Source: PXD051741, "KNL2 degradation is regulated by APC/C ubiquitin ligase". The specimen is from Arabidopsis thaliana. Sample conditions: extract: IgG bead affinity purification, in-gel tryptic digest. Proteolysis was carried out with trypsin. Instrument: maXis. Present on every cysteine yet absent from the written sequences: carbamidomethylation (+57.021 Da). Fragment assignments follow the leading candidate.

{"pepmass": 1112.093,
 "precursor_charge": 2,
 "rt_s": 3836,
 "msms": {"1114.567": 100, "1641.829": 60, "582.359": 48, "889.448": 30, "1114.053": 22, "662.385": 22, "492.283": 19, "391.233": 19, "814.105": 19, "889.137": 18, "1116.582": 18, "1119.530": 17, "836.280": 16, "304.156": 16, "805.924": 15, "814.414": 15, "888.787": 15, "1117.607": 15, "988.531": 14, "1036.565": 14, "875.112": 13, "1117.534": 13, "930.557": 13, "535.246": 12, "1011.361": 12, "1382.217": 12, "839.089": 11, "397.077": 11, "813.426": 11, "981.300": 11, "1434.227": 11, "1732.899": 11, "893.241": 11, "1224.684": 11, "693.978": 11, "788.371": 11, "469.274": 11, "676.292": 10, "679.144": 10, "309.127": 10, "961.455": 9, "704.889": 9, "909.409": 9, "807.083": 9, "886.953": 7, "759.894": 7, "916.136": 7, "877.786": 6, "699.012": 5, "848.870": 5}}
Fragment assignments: y3 +PFK 391.233, y4 +T 492.283, y6 +GI 662.385, y14 1641.829, b6 582.359
Proposed peptides:
1) LVIAGQPEQLDNPWGITPFK (low, 60%)